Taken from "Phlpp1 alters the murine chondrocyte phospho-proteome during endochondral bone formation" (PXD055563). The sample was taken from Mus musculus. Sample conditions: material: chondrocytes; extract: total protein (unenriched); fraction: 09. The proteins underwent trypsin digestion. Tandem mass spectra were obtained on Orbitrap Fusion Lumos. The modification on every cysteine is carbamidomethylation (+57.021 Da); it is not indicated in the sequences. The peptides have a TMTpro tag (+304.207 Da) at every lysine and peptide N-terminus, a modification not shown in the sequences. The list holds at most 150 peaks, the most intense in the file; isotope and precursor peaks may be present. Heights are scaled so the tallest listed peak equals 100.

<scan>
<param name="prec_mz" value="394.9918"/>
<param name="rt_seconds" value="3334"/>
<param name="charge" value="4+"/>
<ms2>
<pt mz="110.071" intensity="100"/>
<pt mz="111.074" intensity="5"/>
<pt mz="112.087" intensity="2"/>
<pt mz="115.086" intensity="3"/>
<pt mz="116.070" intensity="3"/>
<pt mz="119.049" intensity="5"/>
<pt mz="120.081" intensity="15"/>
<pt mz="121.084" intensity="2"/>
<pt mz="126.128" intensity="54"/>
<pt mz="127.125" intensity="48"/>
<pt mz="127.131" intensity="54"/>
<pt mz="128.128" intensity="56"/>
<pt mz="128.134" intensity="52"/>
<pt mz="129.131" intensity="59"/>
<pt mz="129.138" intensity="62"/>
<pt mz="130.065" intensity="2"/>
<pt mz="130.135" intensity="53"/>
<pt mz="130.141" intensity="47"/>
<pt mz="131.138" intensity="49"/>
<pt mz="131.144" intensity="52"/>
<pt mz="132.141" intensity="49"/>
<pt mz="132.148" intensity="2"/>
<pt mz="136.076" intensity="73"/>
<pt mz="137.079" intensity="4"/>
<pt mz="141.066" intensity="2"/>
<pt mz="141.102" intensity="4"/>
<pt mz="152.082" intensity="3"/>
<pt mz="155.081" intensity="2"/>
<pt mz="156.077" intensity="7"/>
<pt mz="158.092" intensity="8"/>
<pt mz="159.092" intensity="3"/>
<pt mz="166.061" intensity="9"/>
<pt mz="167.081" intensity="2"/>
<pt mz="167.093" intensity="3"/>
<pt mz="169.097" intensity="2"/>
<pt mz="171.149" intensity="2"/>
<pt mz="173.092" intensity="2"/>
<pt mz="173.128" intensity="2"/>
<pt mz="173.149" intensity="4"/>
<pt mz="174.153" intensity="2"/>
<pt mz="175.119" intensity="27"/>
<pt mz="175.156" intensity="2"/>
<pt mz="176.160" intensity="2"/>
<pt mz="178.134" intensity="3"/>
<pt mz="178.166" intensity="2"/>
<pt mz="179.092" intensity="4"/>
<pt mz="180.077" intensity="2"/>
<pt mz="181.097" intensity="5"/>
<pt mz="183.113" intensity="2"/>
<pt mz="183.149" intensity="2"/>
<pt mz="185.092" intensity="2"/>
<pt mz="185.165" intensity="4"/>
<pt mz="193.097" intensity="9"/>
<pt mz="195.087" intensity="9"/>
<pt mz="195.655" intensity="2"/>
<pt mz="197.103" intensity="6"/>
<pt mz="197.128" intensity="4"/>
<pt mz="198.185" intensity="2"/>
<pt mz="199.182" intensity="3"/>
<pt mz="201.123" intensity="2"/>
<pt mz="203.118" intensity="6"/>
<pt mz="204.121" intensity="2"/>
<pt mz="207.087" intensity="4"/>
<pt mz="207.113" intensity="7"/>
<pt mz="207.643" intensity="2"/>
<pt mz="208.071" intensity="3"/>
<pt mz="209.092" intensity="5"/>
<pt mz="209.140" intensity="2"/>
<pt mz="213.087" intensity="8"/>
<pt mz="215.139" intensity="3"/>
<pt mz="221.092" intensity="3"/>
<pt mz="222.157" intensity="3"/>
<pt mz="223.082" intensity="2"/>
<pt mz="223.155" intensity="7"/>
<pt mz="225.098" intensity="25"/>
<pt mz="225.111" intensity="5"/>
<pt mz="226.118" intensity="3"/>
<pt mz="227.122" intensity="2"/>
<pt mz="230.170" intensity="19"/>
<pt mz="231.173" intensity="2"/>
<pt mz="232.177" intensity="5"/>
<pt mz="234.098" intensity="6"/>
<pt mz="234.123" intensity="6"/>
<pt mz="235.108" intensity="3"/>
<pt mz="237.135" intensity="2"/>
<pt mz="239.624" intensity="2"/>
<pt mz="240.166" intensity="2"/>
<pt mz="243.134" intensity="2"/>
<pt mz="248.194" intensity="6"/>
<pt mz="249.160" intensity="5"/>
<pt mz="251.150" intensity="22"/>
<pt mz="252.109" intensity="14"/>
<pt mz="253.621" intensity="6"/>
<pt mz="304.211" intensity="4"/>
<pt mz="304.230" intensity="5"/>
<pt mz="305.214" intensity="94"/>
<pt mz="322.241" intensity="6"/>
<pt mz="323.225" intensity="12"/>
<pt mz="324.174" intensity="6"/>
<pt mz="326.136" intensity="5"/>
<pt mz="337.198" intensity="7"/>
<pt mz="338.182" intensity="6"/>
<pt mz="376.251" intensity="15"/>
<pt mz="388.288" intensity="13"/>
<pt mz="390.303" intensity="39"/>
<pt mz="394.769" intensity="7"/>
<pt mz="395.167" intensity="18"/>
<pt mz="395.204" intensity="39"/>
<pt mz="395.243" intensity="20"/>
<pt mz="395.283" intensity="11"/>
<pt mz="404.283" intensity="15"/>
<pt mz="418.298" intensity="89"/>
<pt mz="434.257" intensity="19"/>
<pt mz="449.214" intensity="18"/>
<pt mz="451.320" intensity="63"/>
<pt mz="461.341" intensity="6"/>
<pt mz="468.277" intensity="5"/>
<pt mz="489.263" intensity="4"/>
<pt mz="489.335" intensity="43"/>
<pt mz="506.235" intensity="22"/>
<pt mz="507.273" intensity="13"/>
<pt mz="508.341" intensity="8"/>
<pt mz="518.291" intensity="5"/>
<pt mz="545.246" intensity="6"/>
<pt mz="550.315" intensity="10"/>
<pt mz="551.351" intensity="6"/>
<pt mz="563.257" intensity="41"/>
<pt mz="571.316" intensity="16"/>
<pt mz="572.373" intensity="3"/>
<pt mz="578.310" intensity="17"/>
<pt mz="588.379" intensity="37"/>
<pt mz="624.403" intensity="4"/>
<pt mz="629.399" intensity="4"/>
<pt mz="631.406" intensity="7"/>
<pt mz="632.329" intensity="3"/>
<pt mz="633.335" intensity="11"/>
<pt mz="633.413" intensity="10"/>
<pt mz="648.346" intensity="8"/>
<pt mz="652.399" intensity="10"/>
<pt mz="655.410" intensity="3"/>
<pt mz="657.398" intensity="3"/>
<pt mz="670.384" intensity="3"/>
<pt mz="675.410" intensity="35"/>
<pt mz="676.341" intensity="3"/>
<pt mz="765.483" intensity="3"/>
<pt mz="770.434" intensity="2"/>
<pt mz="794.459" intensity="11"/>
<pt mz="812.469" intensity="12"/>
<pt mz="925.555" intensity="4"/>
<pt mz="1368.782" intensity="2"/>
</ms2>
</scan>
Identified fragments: 110.071 [imm. H]; 305.214 [whole tag]; 418.298 [b1]; 136.076 [imm. Y]; 451.320 [y1]; 129.138 [tag reporter]; 129.131 [tag reporter]; 128.128 [tag reporter]; 127.131 [tag reporter]; 126.128 [tag reporter]; 130.135 [tag reporter]; 131.144 [tag reporter]; 128.134 [tag reporter]; 132.141 [tag reporter]; 131.138 [tag reporter]; 127.125 [tag reporter]; 130.141 [tag reporter]; 489.335 [b2]; 390.303 [a1]; 588.379 [y2]; 675.410 [y3]; 225.098 [int HS]; 251.150 [int LH]; 812.469 [y4]; 794.459 [y4-H2O]; 652.399 [b3]; 223.155 [int LH-CO]; 207.113 [int AY-CO]; 197.103 [int HS-CO]; 338.182 [int LHS]; 461.341 [a2]; 111.074 [imm. H M+1]; 624.403 [a3]; 925.555 [y5]; 207.087 [int HS-H2O]; 137.079 [imm. Y M+1]; 657.398 [y3-H2O]; 235.108 [int AY]; 765.483 [b4]; 132.148 [tag reporter]
Proposed peptides:
1) LAYLHSHK (99%)
Calculated mass: 1575.9382 Da; Mass error: -0.1 ppm; Matched intensity: 65%; Cleavages seen: 7 of 7; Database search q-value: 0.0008; Protein match: Ras GTPase-activating-like protein IQGAP1 (Iqgap1, Q9JKF1); Residues: 799-806; Organism: Mus musculus; Observed mass: 1575.938 Da; Order not shown by the fragments: none